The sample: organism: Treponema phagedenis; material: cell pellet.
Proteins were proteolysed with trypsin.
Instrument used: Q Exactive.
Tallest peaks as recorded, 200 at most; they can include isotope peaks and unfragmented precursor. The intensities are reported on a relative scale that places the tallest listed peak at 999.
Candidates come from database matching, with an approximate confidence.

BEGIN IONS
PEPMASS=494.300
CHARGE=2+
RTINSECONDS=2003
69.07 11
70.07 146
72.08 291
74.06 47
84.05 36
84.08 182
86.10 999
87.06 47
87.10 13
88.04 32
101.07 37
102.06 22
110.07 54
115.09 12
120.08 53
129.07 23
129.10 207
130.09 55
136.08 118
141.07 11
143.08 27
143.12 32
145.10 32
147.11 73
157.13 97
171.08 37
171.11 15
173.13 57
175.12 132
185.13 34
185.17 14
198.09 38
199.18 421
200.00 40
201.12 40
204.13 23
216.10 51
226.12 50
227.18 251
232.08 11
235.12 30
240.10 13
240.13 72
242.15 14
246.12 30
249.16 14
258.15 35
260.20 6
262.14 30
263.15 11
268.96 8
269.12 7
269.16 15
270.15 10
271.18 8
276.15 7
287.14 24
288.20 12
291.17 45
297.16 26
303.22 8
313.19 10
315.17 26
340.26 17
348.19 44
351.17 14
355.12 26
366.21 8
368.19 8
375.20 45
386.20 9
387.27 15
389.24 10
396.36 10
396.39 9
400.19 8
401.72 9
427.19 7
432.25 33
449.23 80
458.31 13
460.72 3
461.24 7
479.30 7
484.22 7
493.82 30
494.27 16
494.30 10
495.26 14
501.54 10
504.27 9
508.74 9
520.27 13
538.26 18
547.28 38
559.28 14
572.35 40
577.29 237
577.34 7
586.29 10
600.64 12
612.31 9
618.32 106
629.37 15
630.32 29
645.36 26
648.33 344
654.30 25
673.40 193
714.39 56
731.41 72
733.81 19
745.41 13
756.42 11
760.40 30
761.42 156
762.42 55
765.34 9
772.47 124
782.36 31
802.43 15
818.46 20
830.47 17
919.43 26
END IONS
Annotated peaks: 147.11 [y1 +K], 204.13 [y2 +G], 291.17 [y3 +S], 348.19 [y4 +G], 449.23 [y5 +T], 520.27 [y6 +A], 577.29 [y7 +G], 648.33 [y8 +A], 761.42 [y9 +I], 227.18 [b2 +LL], 340.26 [b3 +I], 129.10 [y1-H2O], 130.09 [y1-NH3], 559.28 [y7-H2O], 630.32 [y8-H2O], 199.18 [a2], 101.07 [int(AG-CO)], 129.07 [int(AG)], 157.13 [int(IA-CO)], 185.13 [int(IA)], 242.15 [int(IAG)], 287.14 [int(GATG)], 313.19 [int(IAGA)], 74.06 [imm. T], 84.08 [imm. K-NH3], 86.10 [imm. L/I], 87.10 [imm. L/I M+1]
Assignment: LLIAGATGSGK (highly likely)
Modified residues: none; Bonds covered: 9 of 10; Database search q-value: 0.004; Observed mass: 986.585 Da; Specificity: one end was not made by the enzyme; Order taken from the database: none